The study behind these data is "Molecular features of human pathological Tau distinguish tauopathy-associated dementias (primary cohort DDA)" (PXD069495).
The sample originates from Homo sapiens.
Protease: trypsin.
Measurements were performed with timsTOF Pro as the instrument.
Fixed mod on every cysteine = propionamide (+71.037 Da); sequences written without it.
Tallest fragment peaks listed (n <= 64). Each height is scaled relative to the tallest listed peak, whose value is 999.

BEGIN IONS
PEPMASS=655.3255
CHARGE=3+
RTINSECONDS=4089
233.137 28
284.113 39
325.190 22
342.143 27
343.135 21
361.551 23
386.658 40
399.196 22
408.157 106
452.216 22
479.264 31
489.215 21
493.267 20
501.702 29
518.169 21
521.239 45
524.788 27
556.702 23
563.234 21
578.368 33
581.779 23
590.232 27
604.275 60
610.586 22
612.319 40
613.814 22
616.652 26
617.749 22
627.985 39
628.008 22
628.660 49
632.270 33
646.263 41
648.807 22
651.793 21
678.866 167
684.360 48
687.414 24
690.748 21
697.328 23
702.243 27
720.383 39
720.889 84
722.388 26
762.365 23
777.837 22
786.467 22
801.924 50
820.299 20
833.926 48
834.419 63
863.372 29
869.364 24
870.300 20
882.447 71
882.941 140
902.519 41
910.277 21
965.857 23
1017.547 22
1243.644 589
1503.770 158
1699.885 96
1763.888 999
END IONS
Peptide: EAPYM[Oxidation]LPEDVFVERPR
Certainty: 0.90
PTMs: oxidation on M5 | Formula: C88H134N22O27S | Theoretical neutral mass: 1962.9509 Da | Cleavages seen: 7 of 15 | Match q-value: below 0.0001 | Source protein: Protein EFR3 homolog B (EFR3B, Q9Y2G0) | Location: 626-641 | Observed mass: 1962.955 Da | Residues the ladder does not order: E1-A2, P7-E8, V10-R16
Labelled peaks: int PYM[Oxidation] (408.157) | b5-H2O (590.232) | y10-NH3^2+ (613.814) | y11^2+ (678.866) | y13-CH4SO^2+ (801.924) | y13^2+ (833.926) | y14^2+ (882.447) | y14^2+ isotope (882.941) | y7 (902.519) | y8 (1017.547) | y10 (1243.644) | y12 (1503.770) | y14-CH4SO (1699.885) | y14 (1763.888)